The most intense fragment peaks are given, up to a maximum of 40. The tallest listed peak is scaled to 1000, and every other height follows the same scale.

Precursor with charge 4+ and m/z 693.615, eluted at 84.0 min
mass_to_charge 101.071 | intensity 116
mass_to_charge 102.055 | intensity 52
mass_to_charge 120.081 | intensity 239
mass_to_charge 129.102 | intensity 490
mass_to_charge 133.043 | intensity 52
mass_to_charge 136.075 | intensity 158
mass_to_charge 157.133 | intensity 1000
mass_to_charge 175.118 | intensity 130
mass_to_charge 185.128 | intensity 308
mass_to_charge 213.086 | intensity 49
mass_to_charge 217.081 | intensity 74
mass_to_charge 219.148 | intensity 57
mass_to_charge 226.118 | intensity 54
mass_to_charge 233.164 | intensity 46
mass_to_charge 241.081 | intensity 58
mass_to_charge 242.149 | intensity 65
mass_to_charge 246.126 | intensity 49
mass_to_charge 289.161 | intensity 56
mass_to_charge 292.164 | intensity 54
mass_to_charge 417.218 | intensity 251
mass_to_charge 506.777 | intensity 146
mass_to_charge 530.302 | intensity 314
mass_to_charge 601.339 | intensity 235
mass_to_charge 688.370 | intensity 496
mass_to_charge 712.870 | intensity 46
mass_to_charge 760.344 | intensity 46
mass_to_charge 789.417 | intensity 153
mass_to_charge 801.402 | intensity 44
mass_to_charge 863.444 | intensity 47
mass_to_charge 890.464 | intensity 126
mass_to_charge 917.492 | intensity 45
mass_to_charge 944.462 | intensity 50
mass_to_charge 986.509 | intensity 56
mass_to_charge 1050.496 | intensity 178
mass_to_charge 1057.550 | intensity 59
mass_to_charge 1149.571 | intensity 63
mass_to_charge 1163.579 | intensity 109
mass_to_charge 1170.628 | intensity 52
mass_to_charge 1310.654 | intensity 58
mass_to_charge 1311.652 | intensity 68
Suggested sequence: AISEQTGKELLYKFIC[Carbamidomethyl]TTSAIQNR (very high)
Modifications: carbamidomethylation on C16
Elemental formula: C121H199N33O39S
Calculated monoisotopic mass: 2770.4324 Da
Matched intensity: 78%
Backbone bonds with an ion: 15 of 23
Source protein: ATP-citrate synthase (ACLY, P53396)
Species: Homo sapiens
Precursor neutral mass: 2770.431 Da
Labelled peaks: 101.071 is imm(Q), 102.055 is imm(E), 120.081 is imm(F), 133.043 is imm(C(cam)), 136.075 is imm(Y), 157.133 is a2, 175.118 is y1, 185.128 is b2, 217.081 is int(SE), 242.149 is int(IQ), 289.161 is y2, 292.164 is int(YK), 417.218 is y3, 530.302 is y4, 601.339 is y5, 688.370 is y6, 789.417 is y7, 801.402 is y13²⁺, 890.464 is y8, 944.462 is b9, 1050.496 is y9, 1057.550 is b10, 1163.579 is y10, 1170.628 is b11, 1310.654 is y11, 1311.652 is y11 isotope

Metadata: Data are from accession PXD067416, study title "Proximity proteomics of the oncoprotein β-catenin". Source species: Homo sapiens. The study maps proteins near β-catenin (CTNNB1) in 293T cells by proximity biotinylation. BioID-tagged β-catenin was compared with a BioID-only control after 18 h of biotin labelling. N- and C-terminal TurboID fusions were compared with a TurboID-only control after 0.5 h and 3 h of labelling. The sample: strain: HEK293T; material: cells, streptavidin pull-down of biotinylated proteins; treatment: biotin; dose: 500 µM biotin; time: 3 h biotin labelling; medium: DMEM with 10% fetal bovine serum. The digest was prepared with trypsin. Acquisition: HCD on LTQ Orbitrap Velos.